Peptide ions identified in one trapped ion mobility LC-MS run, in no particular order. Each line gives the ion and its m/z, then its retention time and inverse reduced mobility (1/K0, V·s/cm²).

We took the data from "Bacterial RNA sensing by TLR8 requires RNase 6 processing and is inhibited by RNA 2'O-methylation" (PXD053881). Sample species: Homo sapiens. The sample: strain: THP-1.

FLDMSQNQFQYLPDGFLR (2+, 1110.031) RT 88.2 min; 1/K0 = 1.203
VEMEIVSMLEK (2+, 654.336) RT 76.7 min; 1/K0 = 0.951
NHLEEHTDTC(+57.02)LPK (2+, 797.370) RT 11.2 min; 1/K0 = 1.035
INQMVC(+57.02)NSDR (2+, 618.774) RT 10.2 min; 1/K0 = 0.909
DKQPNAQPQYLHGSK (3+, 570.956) RT 8.4 min; 1/K0 = 0.814
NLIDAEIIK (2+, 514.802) RT 58.2 min; 1/K0 = 0.851
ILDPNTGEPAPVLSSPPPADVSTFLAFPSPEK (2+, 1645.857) RT 88.7 min; 1/K0 = 1.526
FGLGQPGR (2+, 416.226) RT 22.7 min; 1/K0 = 0.746
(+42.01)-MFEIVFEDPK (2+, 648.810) RT 91.0 min; 1/K0 = 0.959
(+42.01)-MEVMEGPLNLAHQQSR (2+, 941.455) RT 77.3 min; 1/K0 = 1.163
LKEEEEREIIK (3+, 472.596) RT 11.9 min; 1/K0 = 0.736
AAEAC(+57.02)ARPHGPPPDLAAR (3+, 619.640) RT 14.7 min; 1/K0 = 0.868
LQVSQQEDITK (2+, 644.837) RT 21.9 min; 1/K0 = 0.948
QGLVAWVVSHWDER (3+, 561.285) RT 85.2 min; 1/K0 = 0.841
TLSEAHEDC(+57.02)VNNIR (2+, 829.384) RT 17.7 min; 1/K0 = 1.056
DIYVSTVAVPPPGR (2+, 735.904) RT 57.5 min; 1/K0 = 0.993
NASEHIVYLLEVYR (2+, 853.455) RT 73.2 min; 1/K0 = 1.100
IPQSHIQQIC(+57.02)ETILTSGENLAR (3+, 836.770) RT 78.7 min; 1/K0 = 0.970
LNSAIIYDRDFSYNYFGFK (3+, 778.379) RT 80.5 min; 1/K0 = 0.929
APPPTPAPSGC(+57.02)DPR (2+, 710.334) RT 15.7 min; 1/K0 = 0.964
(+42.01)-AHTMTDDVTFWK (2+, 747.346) RT 60.7 min; 1/K0 = 0.987
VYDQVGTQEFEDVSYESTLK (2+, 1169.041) RT 68.6 min; 1/K0 = 1.263
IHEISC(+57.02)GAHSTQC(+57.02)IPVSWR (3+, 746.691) RT 41.9 min; 1/K0 = 0.877